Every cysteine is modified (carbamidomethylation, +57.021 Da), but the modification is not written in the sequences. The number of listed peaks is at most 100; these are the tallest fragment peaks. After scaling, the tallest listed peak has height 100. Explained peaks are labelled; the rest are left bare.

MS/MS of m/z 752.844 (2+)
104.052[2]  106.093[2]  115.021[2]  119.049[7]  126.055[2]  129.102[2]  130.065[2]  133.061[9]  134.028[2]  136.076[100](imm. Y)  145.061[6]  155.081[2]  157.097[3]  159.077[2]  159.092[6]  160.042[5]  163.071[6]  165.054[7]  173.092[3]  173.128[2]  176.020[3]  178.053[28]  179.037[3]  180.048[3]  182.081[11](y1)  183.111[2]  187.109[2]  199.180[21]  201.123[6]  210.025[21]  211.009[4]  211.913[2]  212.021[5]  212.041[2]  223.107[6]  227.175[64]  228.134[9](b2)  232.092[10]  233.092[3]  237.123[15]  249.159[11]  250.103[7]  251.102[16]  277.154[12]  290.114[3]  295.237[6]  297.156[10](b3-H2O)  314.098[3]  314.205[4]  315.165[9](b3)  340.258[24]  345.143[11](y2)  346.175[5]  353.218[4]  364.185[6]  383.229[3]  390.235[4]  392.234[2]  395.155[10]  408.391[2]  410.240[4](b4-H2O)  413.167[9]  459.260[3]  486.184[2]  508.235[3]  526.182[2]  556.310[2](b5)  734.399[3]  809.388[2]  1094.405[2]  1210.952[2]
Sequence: LNSLQTDDTATYY
Confidence: 80%
Observed mass: 1503.673 Da

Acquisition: organism=Mus musculus. The study examines how loss of the IQ-motif protein IQCN causes sperm head defects and fertilization failure. Calmodulin was immunoprecipitated from testes of wild-type and Iqcn knockout mice (two per group) and co-precipitated proteins were quantified label-free by LC-MS to find calmodulin-binding proteins altered by IQCN loss. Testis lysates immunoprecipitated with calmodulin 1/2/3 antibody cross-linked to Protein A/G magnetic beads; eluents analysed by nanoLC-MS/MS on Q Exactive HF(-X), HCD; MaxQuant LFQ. Conditions of this sample: strain: C57BL/6J; material: testis; time: 8 weeks of age; extract: calmodulin immunoprecipitation eluate. The protein sample was treated with trypsin for digestion. For these measurements the instrument was Q Exactive HF. Fragment peaks have been charge-reduced to 1+ wherever their charge could be determined.